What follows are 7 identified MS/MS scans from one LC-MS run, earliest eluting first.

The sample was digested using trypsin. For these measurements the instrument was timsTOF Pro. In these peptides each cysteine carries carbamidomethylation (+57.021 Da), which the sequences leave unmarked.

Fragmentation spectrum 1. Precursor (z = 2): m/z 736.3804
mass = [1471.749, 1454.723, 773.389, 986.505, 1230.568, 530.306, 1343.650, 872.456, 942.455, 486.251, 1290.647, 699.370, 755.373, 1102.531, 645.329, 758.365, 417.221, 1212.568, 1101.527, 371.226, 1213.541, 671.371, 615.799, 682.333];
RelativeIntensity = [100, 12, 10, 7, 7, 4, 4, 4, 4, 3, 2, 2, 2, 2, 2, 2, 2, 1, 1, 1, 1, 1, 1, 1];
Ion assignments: 1471.749 -> prec, 986.505 -> y9, 1230.568 -> y11, 530.306 -> y5, 1343.650 -> y12, 942.455 -> b8, 486.251 -> b4, 645.329 -> y6, 1212.568 -> y11-H2O, 1213.541 -> y11-NH3, 615.799 -> y11++
Plausible peptides:
1. KIDEQVNDGANIR | 0.85
Modifications: none; Source protein: Kinesin-like protein KIF19 (EOD39_0779, A0A662Z0D7); Residues: 878-890

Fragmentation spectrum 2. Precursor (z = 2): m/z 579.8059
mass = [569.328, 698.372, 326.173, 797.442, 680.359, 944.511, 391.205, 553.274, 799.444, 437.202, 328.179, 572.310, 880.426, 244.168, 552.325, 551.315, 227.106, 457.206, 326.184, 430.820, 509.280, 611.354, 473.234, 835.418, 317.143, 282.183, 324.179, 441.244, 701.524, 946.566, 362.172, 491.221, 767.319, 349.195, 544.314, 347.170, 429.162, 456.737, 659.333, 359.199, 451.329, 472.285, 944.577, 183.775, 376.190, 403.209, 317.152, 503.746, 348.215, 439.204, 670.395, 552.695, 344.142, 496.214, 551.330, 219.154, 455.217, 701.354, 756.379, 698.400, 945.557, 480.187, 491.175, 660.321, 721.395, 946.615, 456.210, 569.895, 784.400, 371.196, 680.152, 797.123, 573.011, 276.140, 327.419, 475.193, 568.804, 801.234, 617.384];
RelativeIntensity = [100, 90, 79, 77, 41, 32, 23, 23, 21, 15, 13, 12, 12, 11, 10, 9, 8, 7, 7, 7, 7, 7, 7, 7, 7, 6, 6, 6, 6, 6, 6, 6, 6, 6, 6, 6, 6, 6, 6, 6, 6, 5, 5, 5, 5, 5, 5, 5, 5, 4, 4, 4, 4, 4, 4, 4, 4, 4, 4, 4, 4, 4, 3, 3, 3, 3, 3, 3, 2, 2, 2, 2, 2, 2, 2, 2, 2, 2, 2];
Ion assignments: 569.328 -> y5, 698.372 -> y6, 326.173 -> internal VEP, 797.442 -> y7, 680.359 -> y6-H2O, 944.511 -> y8, 244.168 -> y2, 551.315 -> y5-H2O, 362.172 -> b3, 359.199 -> y3, 472.285 -> y4, 376.190 -> internal FVE, 455.217 -> internal EPLD
Plausible peptides:
1. DVFVEPLDPK | 0.99
Modifications: none

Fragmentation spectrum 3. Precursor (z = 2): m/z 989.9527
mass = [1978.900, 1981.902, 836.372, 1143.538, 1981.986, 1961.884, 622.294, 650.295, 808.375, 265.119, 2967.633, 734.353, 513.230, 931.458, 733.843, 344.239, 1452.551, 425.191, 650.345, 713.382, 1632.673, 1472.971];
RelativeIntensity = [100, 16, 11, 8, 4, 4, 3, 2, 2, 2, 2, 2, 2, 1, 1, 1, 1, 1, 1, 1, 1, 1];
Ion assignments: 1978.900 -> prec, 836.372 -> b6, 1143.538 -> y11, 650.295 -> b5, 808.375 -> a6, 265.119 -> b2, 513.230 -> b4, 931.458 -> y9, 733.843 -> y13++, 713.382 -> y7
Plausible peptides:
1. TYFTHWPDMSPGSEPVK | 0.90
Modifications: none; Source protein: Hemoglobin, alpha embryonic 5 (LOC116044345, A0A8C9ZAN4); Residues: 42-58

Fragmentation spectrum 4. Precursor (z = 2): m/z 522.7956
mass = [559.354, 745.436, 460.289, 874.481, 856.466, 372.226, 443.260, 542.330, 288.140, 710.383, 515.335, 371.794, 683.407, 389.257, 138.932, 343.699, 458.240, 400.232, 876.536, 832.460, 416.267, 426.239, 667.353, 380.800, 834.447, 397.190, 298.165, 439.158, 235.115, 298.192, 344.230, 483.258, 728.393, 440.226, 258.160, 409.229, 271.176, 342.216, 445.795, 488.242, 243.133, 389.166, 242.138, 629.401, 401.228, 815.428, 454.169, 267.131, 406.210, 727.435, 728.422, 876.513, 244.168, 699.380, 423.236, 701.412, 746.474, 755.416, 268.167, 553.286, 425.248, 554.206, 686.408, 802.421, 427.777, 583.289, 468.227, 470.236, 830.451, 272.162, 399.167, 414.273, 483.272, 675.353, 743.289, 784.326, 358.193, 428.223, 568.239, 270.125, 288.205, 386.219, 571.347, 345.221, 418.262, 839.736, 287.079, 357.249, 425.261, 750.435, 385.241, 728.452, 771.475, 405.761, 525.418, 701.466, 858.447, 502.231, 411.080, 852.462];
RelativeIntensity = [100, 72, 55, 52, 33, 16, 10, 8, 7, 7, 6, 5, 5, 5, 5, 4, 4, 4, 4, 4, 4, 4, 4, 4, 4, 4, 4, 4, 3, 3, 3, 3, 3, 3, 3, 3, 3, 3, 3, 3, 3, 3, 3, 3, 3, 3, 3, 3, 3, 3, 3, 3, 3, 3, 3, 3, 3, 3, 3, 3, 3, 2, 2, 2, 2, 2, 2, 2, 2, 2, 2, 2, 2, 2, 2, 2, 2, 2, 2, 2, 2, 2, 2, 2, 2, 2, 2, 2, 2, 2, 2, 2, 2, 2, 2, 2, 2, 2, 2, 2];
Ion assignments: 559.354 -> y5, 745.436 -> y6, 460.289 -> y4, 874.481 -> y7, 856.466 -> y7-H2O, 372.226 -> y3-NH3, 443.260 -> y4-NH3, 542.330 -> y5-NH3, 389.257 -> y3, 458.240 -> internal WVAT, 271.176 -> y2-NH3, 243.133 -> internal LE, 727.435 -> y6-H2O, 728.422 -> y6-NH3, 468.227 -> b4-H2O, 272.162 -> a3, 288.205 -> y2, 852.462 -> b8-H2O
Plausible peptides:
1. GLEWVATIR | 0.99
Modifications: none; Source protein: Ig-like domain-containing protein (A0A8D0D2N3); Residues: 36-44

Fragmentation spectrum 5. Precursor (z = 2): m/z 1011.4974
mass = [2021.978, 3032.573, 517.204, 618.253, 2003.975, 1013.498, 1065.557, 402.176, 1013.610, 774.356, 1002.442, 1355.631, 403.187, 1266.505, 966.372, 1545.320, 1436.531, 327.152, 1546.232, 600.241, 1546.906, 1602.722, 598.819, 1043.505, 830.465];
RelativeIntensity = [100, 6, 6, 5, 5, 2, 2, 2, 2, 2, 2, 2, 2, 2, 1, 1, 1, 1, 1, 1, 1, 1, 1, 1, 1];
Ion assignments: 2021.978 -> prec, 517.204 -> b4, 618.253 -> b5, 1065.557 -> y10, 402.176 -> b3, 774.356 -> b13++, 600.241 -> b5-H2O
Plausible peptides:
1. HTYDTPLEVSQEFGSAIK | 0.90
Modifications: none; Source protein: C3/C5 convertase (LOC116064868, A0A8C9YEC5); Residues: 212-229

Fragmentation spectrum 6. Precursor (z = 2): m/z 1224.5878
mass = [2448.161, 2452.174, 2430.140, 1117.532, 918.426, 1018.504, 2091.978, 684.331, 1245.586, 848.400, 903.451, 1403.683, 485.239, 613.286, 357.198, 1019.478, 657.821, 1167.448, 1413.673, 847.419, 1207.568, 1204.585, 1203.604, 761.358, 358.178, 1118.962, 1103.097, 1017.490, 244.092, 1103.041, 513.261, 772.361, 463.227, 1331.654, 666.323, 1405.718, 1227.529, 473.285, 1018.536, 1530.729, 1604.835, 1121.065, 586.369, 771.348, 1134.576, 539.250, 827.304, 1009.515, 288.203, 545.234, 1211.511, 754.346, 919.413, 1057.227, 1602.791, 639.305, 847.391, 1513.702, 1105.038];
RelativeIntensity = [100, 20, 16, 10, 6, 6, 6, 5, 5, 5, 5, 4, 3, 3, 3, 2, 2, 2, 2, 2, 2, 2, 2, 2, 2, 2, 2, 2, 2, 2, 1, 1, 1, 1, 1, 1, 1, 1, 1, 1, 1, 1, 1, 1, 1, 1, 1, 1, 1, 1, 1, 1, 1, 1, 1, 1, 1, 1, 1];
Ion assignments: 2448.161 -> prec, 1117.532 -> b10, 918.426 -> b8, 2091.978 -> y19, 684.331 -> b6, 1245.586 -> b11, 903.451 -> y8, 485.239 -> b4, 613.286 -> b5, 657.821 -> y12-NH3++, 1413.673 -> b13-H2O, 1203.604 -> y11, 1017.490 -> y9, 244.092 -> b2, 1103.041 -> y20++, 1331.654 -> y12, 666.323 -> y12++, 473.285 -> y4, 1530.729 -> y14, 586.369 -> y5, 288.203 -> y2, 847.391 -> b7, 1513.702 -> y14-NH3
Plausible peptides:
1. DQLQQAYAQAQSVNSDDLNALR | 0.99
Modifications: none; Source protein: Apolipoprotein A-Ib (apoa1b, A0A8C9ZIM2); Residues: 212-233

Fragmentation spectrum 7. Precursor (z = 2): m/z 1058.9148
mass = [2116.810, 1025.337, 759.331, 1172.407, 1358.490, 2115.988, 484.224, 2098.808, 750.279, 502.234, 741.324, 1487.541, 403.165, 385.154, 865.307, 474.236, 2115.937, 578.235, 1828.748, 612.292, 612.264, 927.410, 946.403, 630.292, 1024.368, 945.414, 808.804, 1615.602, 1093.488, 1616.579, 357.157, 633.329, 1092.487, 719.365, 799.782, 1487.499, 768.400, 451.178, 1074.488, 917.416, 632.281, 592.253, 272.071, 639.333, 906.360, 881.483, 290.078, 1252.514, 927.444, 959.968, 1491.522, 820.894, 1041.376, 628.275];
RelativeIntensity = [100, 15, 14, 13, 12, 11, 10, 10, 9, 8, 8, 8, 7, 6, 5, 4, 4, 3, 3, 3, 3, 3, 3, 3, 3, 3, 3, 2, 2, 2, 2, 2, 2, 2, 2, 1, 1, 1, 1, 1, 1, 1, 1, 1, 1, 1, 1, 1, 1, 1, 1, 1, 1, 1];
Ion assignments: 2116.810 -> prec, 1025.337 -> y8, 759.331 -> b6, 1172.407 -> y9, 1358.490 -> y10, 484.224 -> b4-H2O, 750.279 -> y6, 502.234 -> b4, 741.324 -> b6-H2O, 1487.541 -> y11, 403.165 -> b3, 385.154 -> b3-H2O, 865.307 -> y7, 474.236 -> a4, 578.235 -> y4, 612.292 -> b5-H2O, 927.410 -> b7-H2O, 630.292 -> b5, 945.414 -> b7, 1615.602 -> y12, 1093.488 -> b8 13C, 1092.487 -> b8, 799.782 -> y12-NH3++, 1074.488 -> b8-H2O, 917.416 -> a7, 272.071 -> b2-H2O, 290.078 -> b2, 1252.514 -> b9
Plausible peptides:
1. ECLVQEWFCDGDQDCR | 0.99
Modifications: only the fixed ones; Source protein: Very low-density lipoprotein receptor-like (lrp13, A0A8C9ZWA4); Residues: 344-359